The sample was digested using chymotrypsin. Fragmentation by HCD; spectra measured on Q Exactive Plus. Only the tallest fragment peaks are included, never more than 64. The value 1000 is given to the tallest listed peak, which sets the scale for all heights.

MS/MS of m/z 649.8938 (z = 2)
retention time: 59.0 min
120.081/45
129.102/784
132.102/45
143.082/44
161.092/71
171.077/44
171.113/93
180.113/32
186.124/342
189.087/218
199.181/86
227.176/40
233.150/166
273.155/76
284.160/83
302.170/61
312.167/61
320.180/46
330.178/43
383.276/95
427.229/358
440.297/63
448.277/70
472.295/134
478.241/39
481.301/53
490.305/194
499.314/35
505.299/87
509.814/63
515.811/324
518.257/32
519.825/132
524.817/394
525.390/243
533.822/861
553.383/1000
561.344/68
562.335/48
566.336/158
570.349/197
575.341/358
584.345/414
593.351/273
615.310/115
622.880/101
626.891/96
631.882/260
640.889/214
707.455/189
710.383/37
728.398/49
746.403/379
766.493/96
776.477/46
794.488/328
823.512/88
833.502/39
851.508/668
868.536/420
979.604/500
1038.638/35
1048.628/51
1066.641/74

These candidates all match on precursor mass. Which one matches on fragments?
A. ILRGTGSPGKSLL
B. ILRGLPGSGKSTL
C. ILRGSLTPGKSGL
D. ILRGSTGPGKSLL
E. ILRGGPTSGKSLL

B, peptide ILRGLPGSGKSTL. Matched ions (b and y): 6 for A, 19 for B, 7 for C, 6 for D and 6 for E.

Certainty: 99%
Peak annotations: 132.102 y_1, 233.150 y_2, 320.180 y_3, 448.277 y_4, 505.299 y_5, 746.403 y_8, 593.351 y_12²⁺, 227.176 b_2, 383.276 b_3, 440.297 b_4, 553.383 b_5, 707.455 b_7, 794.488 b_8, 851.508 b_9, 979.604 b_10, 490.305 b_10²⁺, 1066.641 b_11, 533.822 b_11²⁺, 584.345 b_12²⁺, 302.170 y_3-H2O, 728.398 y_8-H2O, 776.477 b_8-H2O, 833.502 b_9-H2O, 481.301 b_10-H2O²⁺, 1048.628 b_11-H2O, 524.817 b_11-H2O²⁺, 575.341 b_12-H2O²⁺, 199.181 a_2, 525.390 a_5, 766.493 a_8, 823.512 a_9, 1038.638 a_11, 640.889 p-H2O²⁺, 161.092 internal-ST-CO, 171.077 internal-ST-H2O, 171.113 internal-GL, 186.124 internal-GK, 189.087 internal-ST, 273.155 internal-SGK, 330.178 internal-GSGK, 427.229 internal-PGSGK